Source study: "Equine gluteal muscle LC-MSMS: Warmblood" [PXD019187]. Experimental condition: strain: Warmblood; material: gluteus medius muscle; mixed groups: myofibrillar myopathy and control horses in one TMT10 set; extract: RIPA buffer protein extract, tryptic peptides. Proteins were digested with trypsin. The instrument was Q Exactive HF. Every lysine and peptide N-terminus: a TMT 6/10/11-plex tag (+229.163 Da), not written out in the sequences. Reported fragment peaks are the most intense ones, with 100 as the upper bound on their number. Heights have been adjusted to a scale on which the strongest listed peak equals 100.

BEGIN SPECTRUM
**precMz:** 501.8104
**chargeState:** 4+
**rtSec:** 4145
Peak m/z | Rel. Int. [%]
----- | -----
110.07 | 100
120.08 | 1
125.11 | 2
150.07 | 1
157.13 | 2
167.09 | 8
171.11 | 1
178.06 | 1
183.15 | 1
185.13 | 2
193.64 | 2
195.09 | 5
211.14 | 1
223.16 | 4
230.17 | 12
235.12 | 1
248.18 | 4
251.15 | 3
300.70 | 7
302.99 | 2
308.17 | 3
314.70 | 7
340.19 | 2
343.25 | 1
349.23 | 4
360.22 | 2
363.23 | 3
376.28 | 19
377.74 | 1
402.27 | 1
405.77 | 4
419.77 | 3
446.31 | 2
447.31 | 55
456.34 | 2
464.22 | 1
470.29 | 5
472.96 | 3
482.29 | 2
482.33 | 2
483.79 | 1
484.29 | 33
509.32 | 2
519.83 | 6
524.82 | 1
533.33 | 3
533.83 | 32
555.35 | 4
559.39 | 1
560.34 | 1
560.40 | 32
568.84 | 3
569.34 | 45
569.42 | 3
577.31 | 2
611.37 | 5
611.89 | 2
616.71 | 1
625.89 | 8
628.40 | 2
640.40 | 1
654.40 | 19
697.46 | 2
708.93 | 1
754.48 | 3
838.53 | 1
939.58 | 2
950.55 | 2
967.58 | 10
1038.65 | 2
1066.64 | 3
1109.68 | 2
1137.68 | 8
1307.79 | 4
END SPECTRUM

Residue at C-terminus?
Lysine, i.e. K.

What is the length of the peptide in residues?
14 residues.

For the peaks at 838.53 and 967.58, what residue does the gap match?
The peaks are 129.05 apart, matching glutamate (E) with residue mass 129.04.

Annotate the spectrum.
{"y1": 376.28, "y2": 447.31, "y3": 560.40, "y4": 697.46, "y4++": 349.23, "y5": 754.48, "y5++": 377.74, "y10++": 640.40, "b1++": 193.64, "b3": 628.40, "b3++": 314.70, "b4++": 363.23, "b5": 838.53, "b5++": 419.77, "b6": 967.58, "b6++": 484.29, "b7": 1066.64, "b7++": 533.83, "b8": 1137.68, "b8++": 569.34, "b9++": 625.89, "b10": 1307.79, "b10++": 654.40, "b11+++": 482.29, "b2-NH3": 482.33, "b3-NH3": 611.37, "b6-NH3": 950.55, "b7-H2O++": 524.82, "b8-H2O++": 560.34, "a6": 939.58, "a7": 1038.65, "a8": 1109.68, "AL-CO internal": 157.13, "GH-CO internal": 167.09, "VA internal": 171.11, "PL-CO internal": 183.15, "AL internal": 185.13, "GH internal": 195.09, "PL internal": 211.14, "HL-CO internal": 223.16, "HL internal": 251.15, "LGH internal": 308.17, "IEP internal": 340.19, "Imm-H": 110.07, "intact tag": 230.17}

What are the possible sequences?
RIEPLEVALGHLAK (near certain, 99%)

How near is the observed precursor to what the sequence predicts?
Calculated m/z: 501.8147; error: -8.6 ppm.

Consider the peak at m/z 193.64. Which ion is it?
The peak at m/z 193.64 belongs to b1++, i.e. the first residue (R), charge 2+.